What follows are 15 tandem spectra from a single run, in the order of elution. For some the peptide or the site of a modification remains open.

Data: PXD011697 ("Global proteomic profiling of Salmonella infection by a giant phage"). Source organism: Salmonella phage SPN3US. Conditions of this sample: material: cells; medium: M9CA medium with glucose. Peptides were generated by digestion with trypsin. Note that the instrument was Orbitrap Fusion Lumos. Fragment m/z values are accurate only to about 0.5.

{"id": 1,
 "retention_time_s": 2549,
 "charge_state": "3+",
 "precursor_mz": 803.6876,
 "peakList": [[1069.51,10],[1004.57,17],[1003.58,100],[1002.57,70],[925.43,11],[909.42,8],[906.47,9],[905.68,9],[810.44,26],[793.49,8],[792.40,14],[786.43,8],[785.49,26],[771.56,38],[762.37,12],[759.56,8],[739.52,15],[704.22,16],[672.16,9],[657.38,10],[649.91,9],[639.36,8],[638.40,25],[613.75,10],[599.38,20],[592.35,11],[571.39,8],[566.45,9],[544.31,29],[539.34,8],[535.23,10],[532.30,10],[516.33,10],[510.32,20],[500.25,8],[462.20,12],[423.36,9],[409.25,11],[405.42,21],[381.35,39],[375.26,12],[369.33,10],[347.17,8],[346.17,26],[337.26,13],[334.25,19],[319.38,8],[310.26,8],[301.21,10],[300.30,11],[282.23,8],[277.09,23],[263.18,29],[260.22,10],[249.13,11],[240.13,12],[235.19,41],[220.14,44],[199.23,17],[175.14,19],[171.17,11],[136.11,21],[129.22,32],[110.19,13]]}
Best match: (+26.02)-VHAQHYFSDDNGSDGDKTYAR
Match confidence: 90%
Peak annotations:
175.14 y1
409.25 y3
510.32 y4
638.40 y5
810.44 y7
925.43 y8
1069.51 y10
535.23 y10^2
592.35 y11^2
649.91 y12^2
263.18 b2
334.25 b3
462.20 b4
599.38 b5
300.30 b5^2
762.37 b6
909.42 b7
613.75 b10^2
792.40 y7-H2O
235.19 a2
571.39 a5
110.19 imm H
136.11 imm Y
639.36 y5 isotope
793.49 y7-H2O isotope

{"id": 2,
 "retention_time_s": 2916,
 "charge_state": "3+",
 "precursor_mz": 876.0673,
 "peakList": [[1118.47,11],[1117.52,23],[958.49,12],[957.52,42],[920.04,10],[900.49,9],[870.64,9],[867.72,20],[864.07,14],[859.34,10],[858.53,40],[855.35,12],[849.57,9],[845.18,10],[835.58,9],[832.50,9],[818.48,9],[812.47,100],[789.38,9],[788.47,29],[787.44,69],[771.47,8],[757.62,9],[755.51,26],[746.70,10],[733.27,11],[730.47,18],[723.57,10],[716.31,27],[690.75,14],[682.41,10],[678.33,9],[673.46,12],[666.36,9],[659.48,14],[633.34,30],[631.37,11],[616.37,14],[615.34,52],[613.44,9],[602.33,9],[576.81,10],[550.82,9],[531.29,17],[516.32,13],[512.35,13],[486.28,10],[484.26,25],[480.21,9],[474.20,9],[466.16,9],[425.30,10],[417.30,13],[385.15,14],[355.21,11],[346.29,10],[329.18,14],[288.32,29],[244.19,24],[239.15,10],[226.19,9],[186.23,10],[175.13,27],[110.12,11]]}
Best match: TTK(+57.02)M(+15.99)HVHDENNEC(+57.02)GIGDVVEIR
Match confidence: 50%
Competing matches: TTKM(+15.99)H(+57.02)VHDENNEC(+57.02)GIGDVVEIR (confidence 15%)
Peak annotations, taking the likeliest candidate:
175.13 y1
288.32 y2
417.30 y3
516.32 y4
615.34 y5
730.47 y6
787.44 y7
900.49 y8
957.52 y9
1117.52 y10
771.47 b6
512.35 b8^2
576.81 b9^2
690.75 b11^2
755.51 b12^2
835.58 b13^2
864.07 b14^2
110.12 imm H
616.37 y5 isotope
788.47 y7 isotope
958.49 y9 isotope
1118.47 y10 isotope

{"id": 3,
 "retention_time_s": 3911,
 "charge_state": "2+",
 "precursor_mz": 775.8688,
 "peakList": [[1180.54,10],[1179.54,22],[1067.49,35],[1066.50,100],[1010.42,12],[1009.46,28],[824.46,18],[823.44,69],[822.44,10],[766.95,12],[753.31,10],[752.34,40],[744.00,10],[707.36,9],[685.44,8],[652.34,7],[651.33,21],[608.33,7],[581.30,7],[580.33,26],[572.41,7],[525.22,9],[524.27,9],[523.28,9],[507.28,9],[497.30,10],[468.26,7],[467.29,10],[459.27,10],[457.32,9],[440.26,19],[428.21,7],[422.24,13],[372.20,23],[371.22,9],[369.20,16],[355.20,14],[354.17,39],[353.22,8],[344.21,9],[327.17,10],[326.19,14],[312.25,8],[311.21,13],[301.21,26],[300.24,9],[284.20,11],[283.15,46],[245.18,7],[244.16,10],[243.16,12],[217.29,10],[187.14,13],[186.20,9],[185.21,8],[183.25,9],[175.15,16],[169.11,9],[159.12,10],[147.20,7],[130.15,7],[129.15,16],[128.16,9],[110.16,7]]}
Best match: Q(+0.98)GNALGWATAGGSGFR
Match confidence: 55%
Competing matches: QGN(+0.98)ALGWATAGGSGFR (confidence 30%)
Peak annotations, taking the likeliest candidate:
175.15 y1
523.28 y5
580.33 y6
651.33 y7
752.34 y8
823.44 y9
1009.46 y10
1066.50 y11
1179.54 y12
187.14 b2
301.21 b3
372.20 b4
169.11 b2-H2O
283.15 b3-H2O
354.17 b4-H2O
467.29 b5-H2O
344.21 a4
457.32 a5
766.95 precursor-H2O^2
581.30 y6 isotope
652.34 y7 isotope
753.31 y8 isotope
824.46 y9 isotope
1010.42 y10 isotope
1067.49 y11 isotope
1180.54 y12 isotope

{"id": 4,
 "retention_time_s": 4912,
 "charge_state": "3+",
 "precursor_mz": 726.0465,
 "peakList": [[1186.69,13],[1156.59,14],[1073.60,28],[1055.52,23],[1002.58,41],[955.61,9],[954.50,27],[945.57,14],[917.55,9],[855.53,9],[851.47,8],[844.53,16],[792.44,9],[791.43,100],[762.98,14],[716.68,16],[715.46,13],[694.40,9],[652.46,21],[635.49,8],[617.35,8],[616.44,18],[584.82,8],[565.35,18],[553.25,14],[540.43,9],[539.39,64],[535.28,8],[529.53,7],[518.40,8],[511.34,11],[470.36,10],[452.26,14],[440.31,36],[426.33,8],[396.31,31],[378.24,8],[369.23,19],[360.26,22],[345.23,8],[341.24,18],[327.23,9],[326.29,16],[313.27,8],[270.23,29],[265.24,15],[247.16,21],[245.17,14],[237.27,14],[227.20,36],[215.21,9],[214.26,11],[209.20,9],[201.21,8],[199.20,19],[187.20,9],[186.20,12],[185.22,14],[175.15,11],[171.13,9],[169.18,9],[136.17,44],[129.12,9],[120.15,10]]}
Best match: (+42.01)-LAVNVIPGDVTTYPEYVQR
Match confidence: 85%
Peak annotations:
175.15 y1
565.35 y4
694.40 y5
791.43 y6
396.31 y6^2
954.50 y7
1055.52 y8
1156.59 y9
762.98 y13^2
227.20 b2
326.29 b3
440.31 b4
539.39 b5
652.46 b6
209.20 b2-H2O
635.49 b6-NH3
452.26 b9-H2O^2
199.20 a2
136.17 imm Y
540.43 b5 isotope
792.44 y6 isotope
955.61 y7 isotope

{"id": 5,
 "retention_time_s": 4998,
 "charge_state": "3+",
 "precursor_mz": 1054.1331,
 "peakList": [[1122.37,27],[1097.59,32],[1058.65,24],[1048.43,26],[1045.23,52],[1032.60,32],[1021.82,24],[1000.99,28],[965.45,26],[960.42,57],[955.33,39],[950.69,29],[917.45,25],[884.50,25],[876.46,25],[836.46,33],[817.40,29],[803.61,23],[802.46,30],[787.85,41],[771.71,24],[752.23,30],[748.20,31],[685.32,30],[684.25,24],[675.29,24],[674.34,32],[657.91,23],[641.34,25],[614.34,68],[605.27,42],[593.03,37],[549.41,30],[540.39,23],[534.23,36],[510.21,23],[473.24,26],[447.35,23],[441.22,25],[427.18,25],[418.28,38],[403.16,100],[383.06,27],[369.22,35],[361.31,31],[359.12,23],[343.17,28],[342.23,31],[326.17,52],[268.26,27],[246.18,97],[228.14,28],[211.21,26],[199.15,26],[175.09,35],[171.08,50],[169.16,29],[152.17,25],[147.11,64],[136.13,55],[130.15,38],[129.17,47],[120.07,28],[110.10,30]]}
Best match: C(+39.99)MQMAM(+15.99)HGVDTPIDYLNSHGTSTPVGDVK
Match confidence: 70%
Peak annotations:
147.11 y1
246.18 y2
361.31 y3
418.28 y4
614.34 y6
802.46 y8
960.42 y10
1097.59 y11
549.41 y11^2
593.03 y12^2
787.85 y15^2
950.69 y18^2
1000.99 y19^2
1058.65 y20^2
403.16 b3
534.23 b4
605.27 b5
752.23 b6
1032.60 b18^2
129.17 y1-H2O
228.14 y2-H2O
1048.43 precursor-H2O^3
110.10 imm H
136.13 imm Y

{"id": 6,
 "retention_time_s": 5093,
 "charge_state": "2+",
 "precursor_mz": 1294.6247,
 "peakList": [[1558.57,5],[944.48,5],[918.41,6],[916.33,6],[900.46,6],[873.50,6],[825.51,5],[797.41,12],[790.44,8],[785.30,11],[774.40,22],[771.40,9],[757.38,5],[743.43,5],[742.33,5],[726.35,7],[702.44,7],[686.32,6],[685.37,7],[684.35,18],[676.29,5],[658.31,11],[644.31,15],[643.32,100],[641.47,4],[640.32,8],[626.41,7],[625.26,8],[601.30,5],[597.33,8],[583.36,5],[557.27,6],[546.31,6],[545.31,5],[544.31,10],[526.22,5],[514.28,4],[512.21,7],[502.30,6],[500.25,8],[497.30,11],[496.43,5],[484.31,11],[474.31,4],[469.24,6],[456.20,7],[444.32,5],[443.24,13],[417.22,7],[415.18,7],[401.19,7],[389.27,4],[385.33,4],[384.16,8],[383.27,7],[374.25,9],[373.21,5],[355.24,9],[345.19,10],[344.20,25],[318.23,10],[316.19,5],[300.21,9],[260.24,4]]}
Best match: (+26.02)-TTDVTGTIELPEGVEM(+15.99)VMPGDNIK
Match confidence: 90%
Peak annotations:
260.24 y2
374.25 y3
546.31 y5
643.32 y6
774.40 y7
873.50 y8
344.20 b3
443.24 b4
544.31 b5
601.30 b6
702.44 b7
944.48 b9
625.26 y6-H2O
526.22 b5-H2O
583.36 b6-H2O
684.35 b7-H2O
797.41 b8-H2O
316.19 a3
415.18 a4
444.32 b4 isotope
644.31 y6 isotope

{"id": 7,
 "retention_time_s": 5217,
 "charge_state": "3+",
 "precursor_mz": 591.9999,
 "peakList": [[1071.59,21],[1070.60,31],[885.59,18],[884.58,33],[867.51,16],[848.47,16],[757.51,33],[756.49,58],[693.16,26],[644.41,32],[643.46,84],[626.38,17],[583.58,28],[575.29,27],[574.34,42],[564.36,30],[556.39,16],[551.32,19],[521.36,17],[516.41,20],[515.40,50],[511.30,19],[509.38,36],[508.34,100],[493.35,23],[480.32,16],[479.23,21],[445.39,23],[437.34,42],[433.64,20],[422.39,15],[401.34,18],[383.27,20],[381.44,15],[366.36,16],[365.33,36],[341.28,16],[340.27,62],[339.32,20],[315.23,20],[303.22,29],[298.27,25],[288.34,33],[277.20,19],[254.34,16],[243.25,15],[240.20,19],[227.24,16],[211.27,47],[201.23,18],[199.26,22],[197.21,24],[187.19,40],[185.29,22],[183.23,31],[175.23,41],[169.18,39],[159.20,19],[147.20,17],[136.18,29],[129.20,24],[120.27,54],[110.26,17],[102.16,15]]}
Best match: (+26.02)-LAEPAPVGEQLQNILR
Match confidence: 90%
Peak annotations:
175.23 y1
288.34 y2
401.34 y3
201.23 y3^2
515.40 y4
643.46 y5
756.49 y6
884.58 y7
1070.60 y9
211.27 b2
340.27 b3
437.34 b4
508.34 b5
381.44 b8^2
626.38 y5-NH3
183.23 a2
509.38 b5 isotope
516.41 y4 isotope
644.41 y5 isotope
757.51 y6 isotope
885.59 y7 isotope
1071.59 y9 isotope

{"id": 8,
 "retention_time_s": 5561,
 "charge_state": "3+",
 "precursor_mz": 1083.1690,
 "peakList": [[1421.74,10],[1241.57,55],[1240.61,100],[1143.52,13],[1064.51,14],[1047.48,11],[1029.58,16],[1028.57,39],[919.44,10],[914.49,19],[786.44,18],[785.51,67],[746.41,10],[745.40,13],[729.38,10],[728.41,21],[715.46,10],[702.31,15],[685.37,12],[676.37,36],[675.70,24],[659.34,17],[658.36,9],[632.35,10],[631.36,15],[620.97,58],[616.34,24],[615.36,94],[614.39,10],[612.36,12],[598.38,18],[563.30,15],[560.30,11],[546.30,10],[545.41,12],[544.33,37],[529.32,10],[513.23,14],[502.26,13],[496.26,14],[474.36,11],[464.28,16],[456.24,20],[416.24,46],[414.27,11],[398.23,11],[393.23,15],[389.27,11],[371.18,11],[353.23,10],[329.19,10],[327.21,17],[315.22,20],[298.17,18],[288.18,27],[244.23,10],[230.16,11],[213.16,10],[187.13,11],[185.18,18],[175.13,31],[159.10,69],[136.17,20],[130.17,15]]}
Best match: LAYDNVSDWLENN(+0.98)GTWQPDNEGIAQQIR
Match confidence: 50%
Competing matches: LAYDNVSDWLENNGTWQ(+0.98)PDNEGIAQQIR (confidence 30%); LAYDNVSDWLEN(+0.98)NGTWQPDNEGIAQQIR (confidence 15%)
Peak annotations, taking the likeliest candidate:
175.13 y1
288.18 y2
416.24 y3
544.33 y4
615.36 y5
728.41 y6
785.51 y7
393.23 y7^2
914.49 y8
1028.57 y9
1143.52 y10
1240.61 y11
620.97 y11^2
185.18 b2
676.37 b6
1064.51 b9
398.23 y3-H2O
598.38 y5-NH3
560.30 b5-NH3
658.36 b6-H2O
659.34 b6-NH3
745.40 b7-H2O
1047.48 b9-NH3
136.17 imm Y
159.10 imm W
545.41 y4 isotope
616.34 y5 isotope
729.38 y6 isotope
786.44 y7 isotope
1029.58 y9 isotope
1241.57 y11 isotope

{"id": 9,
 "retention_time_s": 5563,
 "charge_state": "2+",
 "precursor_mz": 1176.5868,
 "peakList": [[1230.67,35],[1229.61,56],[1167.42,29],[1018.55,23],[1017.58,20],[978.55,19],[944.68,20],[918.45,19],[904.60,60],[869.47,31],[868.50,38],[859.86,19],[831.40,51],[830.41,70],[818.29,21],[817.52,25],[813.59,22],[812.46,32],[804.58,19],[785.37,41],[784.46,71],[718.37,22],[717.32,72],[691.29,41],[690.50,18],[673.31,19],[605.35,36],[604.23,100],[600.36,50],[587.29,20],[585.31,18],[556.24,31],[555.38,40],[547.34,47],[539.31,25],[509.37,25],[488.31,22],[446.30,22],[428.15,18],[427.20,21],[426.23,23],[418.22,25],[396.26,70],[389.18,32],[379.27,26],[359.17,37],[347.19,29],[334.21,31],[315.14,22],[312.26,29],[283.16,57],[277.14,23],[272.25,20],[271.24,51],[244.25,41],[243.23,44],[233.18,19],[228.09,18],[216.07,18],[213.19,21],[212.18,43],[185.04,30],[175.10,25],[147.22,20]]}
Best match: (+43.01)-DLFEGLLISDVEGHPSPGVAEK
Match confidence: 75%
Peak annotations:
147.22 y1
347.19 y3
446.30 y4
600.36 y6
784.46 y8
978.55 y10
604.23 y12^2
944.68 b8
587.29 b5-H2O
690.50 a6
1167.42 precursor-H2O^2
785.37 y8 isotope

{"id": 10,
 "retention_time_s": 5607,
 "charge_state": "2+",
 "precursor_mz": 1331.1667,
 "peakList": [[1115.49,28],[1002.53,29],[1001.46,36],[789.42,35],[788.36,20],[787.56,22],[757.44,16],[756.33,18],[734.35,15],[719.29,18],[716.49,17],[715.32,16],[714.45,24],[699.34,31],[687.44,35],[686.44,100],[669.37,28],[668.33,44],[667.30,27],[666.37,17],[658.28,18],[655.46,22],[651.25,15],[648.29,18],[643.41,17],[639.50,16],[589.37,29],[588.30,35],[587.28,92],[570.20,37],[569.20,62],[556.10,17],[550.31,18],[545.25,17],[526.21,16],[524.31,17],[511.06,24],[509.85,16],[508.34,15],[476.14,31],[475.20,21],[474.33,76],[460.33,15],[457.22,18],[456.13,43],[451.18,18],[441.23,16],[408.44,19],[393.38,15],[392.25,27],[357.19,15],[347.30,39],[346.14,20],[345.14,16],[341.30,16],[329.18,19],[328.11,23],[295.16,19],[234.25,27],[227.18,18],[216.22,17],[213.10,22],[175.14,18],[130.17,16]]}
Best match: (+43.01)-TSDQLVLDFINEKNPDAELELSK
Match confidence: 85%
Peak annotations:
234.25 y2
347.30 y3
476.14 y4
789.42 y7
1001.46 y9
1115.49 y10
130.17 y1-NH3
216.22 y2-H2O
1002.53 y9 isotope

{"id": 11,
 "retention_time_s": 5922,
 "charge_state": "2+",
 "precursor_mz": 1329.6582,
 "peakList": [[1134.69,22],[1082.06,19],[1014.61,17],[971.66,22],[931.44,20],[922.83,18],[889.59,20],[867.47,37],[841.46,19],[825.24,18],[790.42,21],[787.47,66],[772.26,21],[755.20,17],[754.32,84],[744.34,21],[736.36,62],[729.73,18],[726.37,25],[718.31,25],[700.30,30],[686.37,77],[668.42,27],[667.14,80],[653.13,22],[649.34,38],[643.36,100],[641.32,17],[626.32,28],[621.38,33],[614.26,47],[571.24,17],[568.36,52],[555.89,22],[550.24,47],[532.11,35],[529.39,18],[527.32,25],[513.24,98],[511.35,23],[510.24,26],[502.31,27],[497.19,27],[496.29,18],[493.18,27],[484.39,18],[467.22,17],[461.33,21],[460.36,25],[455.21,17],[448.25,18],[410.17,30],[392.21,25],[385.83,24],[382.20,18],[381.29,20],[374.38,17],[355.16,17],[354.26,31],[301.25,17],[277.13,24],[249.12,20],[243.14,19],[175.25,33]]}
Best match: (+42.01)-DHDTGVSPVFAGGIEYAITPEIATR
Match confidence: 90%
Peak annotations:
175.25 y1
460.36 y4
686.37 y6
787.47 y7
971.66 y9
1134.69 y10
410.17 b3
568.36 b5
754.32 b7
668.42 y6-H2O
277.13 b2-H2O
392.21 b3-H2O
493.18 b4-H2O
550.24 b5-H2O
649.34 b6-H2O
736.36 b7-H2O
726.37 a7
755.20 b7 isotope

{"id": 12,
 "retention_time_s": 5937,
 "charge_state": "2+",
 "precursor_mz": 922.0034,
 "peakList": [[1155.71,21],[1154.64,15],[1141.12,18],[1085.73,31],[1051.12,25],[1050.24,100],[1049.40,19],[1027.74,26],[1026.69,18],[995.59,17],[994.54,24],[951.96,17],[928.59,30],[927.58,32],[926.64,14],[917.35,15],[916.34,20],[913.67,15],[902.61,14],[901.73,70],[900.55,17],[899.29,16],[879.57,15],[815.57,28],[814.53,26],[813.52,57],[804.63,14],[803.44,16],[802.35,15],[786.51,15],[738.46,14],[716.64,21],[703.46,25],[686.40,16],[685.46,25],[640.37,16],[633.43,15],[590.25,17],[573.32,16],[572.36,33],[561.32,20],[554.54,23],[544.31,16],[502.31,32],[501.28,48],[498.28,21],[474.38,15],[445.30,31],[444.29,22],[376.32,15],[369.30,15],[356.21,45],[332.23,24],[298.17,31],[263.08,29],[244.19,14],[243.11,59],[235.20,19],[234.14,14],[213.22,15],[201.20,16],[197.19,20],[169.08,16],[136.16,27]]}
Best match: N(+0.98)FINAQQVIELAGPLSK
Match confidence: 95%
Peak annotations:
234.14 y2
444.29 y4
501.28 y5
572.36 y6
685.46 y7
927.58 y9
1026.69 y10
1154.64 y11
263.08 b2
376.32 b3
561.32 b5
916.34 b8
544.31 b5-NH3
235.20 a2
573.32 y6 isotope

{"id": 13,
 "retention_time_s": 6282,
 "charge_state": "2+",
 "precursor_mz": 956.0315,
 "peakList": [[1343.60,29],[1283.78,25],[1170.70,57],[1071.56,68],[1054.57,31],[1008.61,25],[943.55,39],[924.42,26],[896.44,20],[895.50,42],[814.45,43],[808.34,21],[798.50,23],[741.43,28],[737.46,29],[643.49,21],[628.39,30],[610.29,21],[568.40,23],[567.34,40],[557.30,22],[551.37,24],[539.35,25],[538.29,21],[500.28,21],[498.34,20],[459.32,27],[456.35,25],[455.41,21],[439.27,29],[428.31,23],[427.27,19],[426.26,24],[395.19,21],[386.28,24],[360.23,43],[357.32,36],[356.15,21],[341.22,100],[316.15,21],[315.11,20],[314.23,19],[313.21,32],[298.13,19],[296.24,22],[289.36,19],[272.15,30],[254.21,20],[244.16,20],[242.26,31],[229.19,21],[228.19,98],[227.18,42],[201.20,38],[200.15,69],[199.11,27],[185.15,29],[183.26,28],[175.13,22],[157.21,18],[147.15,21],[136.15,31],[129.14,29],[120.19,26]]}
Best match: IASLDQLVQQ(+0.98)GNALVAAAK
Match confidence: 85%
Competing matches: IASLDQLVQ(+0.98)QGNALVAAAK (confidence 5%)
Peak annotations, taking the likeliest candidate:
147.15 y1
360.23 y4
459.32 y5
643.49 y7
814.45 y9
943.55 y10
1071.56 y11
1170.70 y12
1283.78 y13
185.15 b2
272.15 b3
500.28 b5
628.39 b6
741.43 b7
129.14 y1-H2O
200.15 y2-H2O
1054.57 y11-NH3
254.21 b3-H2O
610.29 b6-H2O
157.21 a2
244.16 a3

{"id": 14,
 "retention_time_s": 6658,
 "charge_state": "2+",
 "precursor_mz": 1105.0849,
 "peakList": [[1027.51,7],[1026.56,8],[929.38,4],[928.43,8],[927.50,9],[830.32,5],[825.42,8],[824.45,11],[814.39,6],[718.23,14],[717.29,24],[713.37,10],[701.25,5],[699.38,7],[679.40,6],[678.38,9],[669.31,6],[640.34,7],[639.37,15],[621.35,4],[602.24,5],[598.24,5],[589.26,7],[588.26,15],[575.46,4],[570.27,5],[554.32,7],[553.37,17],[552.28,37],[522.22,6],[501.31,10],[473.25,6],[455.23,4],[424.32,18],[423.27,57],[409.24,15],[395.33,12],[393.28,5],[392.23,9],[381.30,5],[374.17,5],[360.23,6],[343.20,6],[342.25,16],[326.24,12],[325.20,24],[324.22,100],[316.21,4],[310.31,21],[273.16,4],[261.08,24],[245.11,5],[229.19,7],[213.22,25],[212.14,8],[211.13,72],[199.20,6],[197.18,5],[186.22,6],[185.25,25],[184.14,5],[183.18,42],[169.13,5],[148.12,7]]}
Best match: (+26.02)-AILVESGQPVEFDEPLVVIE
Match confidence: 90%
Peak annotations:
148.12 y1
261.08 y2
360.23 y3
669.31 y6
211.13 b2
324.22 b3
423.27 b4
552.28 b5
639.37 b6
824.45 b8
342.25 y3-H2O
621.35 b6-H2O
678.38 b7-H2O
183.18 a2
395.33 a4
424.32 b4 isotope
553.37 b5 isotope
640.34 b6 isotope

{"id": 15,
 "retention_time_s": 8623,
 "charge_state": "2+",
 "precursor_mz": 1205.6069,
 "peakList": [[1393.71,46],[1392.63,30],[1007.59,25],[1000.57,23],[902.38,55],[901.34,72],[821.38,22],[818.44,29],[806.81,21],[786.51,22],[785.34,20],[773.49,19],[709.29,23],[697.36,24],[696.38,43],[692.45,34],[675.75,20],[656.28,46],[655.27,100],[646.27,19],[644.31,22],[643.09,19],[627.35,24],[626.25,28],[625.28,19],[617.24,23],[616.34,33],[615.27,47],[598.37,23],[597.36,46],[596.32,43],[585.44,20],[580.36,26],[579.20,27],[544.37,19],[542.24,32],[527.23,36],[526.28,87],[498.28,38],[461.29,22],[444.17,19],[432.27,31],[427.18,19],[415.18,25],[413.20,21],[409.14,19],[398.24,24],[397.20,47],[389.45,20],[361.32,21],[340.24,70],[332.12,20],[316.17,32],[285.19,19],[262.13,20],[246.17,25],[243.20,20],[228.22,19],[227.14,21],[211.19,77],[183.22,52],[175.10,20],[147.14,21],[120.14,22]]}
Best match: (+26.02)-LAEGEEYTVGQSISVELFADVK
Match confidence: 90%
Peak annotations:
147.14 y1
246.17 y2
361.32 y3
432.27 y4
579.20 y5
692.45 y6
821.38 y7
1007.59 y9
1392.63 y13
211.19 b2
340.24 b3
397.20 b4
526.28 b5
655.27 b6
818.44 b7
415.18 y4-NH3
901.34 b8-H2O
1000.57 b9-H2O
183.22 a2
498.28 a5
120.14 imm F
527.23 b5 isotope
656.28 b6 isotope